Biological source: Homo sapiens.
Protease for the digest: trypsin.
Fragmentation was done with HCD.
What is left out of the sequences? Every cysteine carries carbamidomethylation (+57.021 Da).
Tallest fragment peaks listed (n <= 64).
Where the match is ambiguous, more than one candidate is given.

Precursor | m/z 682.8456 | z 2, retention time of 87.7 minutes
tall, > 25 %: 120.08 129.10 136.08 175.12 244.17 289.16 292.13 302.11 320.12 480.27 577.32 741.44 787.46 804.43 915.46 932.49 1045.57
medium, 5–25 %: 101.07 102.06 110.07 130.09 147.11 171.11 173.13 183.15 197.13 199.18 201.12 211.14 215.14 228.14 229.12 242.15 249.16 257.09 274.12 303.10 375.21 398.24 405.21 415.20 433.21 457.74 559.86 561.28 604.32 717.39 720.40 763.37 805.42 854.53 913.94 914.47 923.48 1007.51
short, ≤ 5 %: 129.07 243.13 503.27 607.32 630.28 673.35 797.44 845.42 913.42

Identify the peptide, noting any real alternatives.
(ac)-NYIQSLTQMPK - 99%

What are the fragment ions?
101.07 [Imm-Q] | 129.07 [a1] | 129.10 [y1-H2O] | 130.09 [y1-NH3] | 136.08 [Imm-Y] | 147.11 [y1] | 173.13 [internal SL-CO] | 197.13 [internal LT-H2O] | 201.12 [internal SL] | 215.14 [internal LT] | 242.15 [internal IQ] | 244.17 [y2] | 292.13 [a2] | 302.11 [b2-H2O] | 303.10 [b2-NH3] | 320.12 [b2] | 375.21 [y3] | 405.21 [a3] | 415.20 [b3-H2O] | 433.21 [b3] | 457.74 [y8-H2O++] | 503.27 [y4] | 604.32 [y5] | 630.28 [b5-H2O] | 804.43 [y7] | 915.46 [y8-NH3] | 932.49 [y8] | 1045.57 [y9]

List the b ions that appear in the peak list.
b2 and b3.

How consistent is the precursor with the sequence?
With a calculated m/z of 682.8476, the error comes to -2.9 ppm.

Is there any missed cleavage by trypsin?
No missed sites.

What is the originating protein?
Mitogen-activated protein kinase 14 (MAPK14, Q16539), residues 257 to 267.